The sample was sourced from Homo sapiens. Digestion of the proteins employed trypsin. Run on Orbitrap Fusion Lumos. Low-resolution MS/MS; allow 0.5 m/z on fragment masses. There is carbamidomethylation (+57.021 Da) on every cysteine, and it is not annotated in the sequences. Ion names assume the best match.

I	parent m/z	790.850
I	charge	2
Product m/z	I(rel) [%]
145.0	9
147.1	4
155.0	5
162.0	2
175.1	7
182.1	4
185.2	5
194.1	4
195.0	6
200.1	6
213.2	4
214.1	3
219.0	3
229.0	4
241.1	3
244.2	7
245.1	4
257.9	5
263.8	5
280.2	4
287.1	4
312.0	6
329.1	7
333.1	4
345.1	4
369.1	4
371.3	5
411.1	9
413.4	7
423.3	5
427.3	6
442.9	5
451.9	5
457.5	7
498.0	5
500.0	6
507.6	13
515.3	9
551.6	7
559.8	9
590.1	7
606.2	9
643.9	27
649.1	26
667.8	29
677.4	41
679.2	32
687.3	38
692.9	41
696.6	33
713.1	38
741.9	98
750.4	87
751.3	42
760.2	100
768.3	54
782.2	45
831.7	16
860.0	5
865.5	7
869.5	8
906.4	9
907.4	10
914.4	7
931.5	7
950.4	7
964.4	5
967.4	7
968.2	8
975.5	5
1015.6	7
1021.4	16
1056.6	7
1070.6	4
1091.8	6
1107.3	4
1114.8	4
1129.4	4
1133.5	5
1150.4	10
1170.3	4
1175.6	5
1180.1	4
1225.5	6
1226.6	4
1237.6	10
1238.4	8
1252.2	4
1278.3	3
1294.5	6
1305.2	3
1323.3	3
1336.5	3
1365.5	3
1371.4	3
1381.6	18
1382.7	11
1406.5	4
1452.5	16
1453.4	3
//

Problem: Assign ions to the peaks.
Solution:
175.1,y1 +R
329.1,y3 +PG
606.2,y5 +YN
907.4,y8 +EGD
1021.4,y9 +N
1150.4,y10 +E
1237.6,y11 +S
1294.5,y12 +G
1381.6,y13 +S
1452.5,y14 +A
200.1,b2 +KA
287.1,b3 +S
975.5,b10
1406.5,b14
312.0,y3-NH3
1133.5,y10-NH3
182.1,b2-H2O
782.2,precursor-H2O(2+)
1238.4,y11+i
1382.7,y13+i
1453.4,y14+i

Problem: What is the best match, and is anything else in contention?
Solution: KASGSENEGDYNPGR
Posterior probability: 99%
Other possibilities: nothing close

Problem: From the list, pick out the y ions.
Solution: y1, y3, y5, y8, y9, y10, y11, y12, y13 and y14.